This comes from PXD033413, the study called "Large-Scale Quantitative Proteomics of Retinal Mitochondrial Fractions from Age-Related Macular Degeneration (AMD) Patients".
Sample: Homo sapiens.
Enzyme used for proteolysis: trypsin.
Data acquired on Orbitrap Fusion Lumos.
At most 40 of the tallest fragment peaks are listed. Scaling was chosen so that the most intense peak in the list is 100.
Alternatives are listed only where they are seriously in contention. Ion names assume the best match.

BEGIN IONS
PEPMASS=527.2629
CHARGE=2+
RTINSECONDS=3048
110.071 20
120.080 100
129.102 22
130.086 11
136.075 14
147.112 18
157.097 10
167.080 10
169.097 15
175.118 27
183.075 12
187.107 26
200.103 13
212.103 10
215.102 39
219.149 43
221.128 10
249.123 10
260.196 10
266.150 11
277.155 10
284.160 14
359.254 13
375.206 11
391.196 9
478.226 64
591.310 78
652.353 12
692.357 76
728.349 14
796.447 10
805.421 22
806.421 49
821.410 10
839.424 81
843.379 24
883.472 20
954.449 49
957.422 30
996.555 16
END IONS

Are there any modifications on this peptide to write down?
Nope.

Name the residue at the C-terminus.
Arginine [R].

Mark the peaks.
{"175.118": "y1", "391.196": "y3", "478.226": "y4", "591.310": "y5", "692.357": "y6", "839.424": "y7", "954.449": "y8", "215.102": "b2", "821.410": "y7-H2O", "187.107": "a2", "221.128": "FT-CO internal", "249.123": "FT internal", "120.080": "imm. F"}

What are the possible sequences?
VDFTLSSER - 99%